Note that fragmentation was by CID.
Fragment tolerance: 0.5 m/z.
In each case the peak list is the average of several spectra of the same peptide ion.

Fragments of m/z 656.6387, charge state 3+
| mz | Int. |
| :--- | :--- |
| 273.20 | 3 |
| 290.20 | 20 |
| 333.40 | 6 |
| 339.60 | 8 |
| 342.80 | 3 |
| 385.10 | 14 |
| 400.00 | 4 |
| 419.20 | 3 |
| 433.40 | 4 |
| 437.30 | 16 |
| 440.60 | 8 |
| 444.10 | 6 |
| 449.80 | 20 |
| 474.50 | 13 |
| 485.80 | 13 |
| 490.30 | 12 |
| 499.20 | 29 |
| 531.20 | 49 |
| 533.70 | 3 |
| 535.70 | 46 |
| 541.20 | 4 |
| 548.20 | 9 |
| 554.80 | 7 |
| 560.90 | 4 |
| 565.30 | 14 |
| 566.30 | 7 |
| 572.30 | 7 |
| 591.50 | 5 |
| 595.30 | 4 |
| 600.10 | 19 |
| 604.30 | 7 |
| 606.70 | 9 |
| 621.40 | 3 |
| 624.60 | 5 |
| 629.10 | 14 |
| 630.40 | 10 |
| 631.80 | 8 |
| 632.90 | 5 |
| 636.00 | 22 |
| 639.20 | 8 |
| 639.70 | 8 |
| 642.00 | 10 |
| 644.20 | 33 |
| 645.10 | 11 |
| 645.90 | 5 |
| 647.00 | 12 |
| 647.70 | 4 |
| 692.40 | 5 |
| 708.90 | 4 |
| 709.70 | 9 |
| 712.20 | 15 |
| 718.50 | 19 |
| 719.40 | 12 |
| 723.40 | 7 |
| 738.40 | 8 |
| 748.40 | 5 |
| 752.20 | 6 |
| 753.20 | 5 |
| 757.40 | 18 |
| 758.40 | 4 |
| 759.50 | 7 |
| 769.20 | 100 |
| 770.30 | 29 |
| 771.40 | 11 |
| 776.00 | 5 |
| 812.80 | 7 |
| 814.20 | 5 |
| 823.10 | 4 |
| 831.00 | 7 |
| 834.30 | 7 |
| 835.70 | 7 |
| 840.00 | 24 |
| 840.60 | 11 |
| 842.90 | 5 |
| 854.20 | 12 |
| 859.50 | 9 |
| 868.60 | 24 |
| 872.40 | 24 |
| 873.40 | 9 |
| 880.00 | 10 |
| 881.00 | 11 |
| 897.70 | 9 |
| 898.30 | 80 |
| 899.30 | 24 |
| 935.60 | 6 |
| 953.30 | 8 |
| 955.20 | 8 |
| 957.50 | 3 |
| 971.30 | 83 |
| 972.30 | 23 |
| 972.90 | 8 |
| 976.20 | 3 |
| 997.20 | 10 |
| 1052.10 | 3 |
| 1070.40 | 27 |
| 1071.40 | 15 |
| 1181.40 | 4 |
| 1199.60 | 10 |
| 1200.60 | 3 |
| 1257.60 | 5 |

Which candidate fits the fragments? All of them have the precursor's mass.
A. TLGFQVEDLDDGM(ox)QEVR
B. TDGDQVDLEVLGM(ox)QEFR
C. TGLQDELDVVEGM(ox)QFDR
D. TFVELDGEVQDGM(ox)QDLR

Candidate C. Matched fragment ions of the b and y series: 4 for A, 1 for B, 18 for C and 3 for D.

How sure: 99%
Assignments:
y2: 290.20
y6++: 385.10
y3-H2O: 419.20
y7++: 449.80
y8++: 499.20
b10++: 535.70
y4-NH3: 548.20
y4: 565.30
b11++: 600.10
y10++: 606.70
b12++: 629.10
b6: 644.20
b6 isotope: 645.10
y5: 712.20
y6-NH3: 752.20
b7: 757.40
b7 isotope: 758.40
y6: 769.20
y6 isotope: 770.30
b15++ or y14-H2O++: 840.00
b8: 872.40
b8 isotope: 873.40
b16++: 897.70
y7: 898.30
y7 isotope: 899.30
b9: 971.30
b9 isotope: 972.30
y8: 997.20
b10: 1070.40
b10 isotope: 1071.40
b11: 1199.60
b11 isotope: 1200.60